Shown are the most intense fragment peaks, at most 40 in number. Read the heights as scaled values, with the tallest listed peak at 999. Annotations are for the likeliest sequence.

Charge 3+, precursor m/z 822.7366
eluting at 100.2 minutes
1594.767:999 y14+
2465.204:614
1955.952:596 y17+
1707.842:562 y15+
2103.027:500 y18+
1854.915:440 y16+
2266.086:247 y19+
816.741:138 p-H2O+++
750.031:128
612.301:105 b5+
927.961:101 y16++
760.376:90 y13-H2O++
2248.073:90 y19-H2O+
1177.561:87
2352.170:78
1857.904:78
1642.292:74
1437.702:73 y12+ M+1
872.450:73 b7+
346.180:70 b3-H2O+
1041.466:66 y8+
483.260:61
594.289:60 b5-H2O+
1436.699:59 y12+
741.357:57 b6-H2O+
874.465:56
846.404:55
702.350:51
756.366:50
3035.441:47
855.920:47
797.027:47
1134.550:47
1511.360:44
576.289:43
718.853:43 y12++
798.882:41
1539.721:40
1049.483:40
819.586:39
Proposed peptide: ISYFTFIGTPVQATNM[Oxidation]NDFKR
Chance of being right: 90%
Lower-ranked matches: none close
Molecular formula: C112H168N28O33S
Theoretical neutral mass: 2465.2049 Da
Intensity explained: 71%
Cleavages seen: 8 of 20
Source protein: Thioredoxin-like protein 1 (TXNL1, O43396)
Location: 260-280
Protein's organism: Homo sapiens

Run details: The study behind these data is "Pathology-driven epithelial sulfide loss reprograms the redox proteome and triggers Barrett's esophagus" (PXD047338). Organism of origin: Homo sapiens. Experimental condition: material: esophageal biopsy. Cleaved with trypsin. The mass spectrometer was timsTOF Pro 2.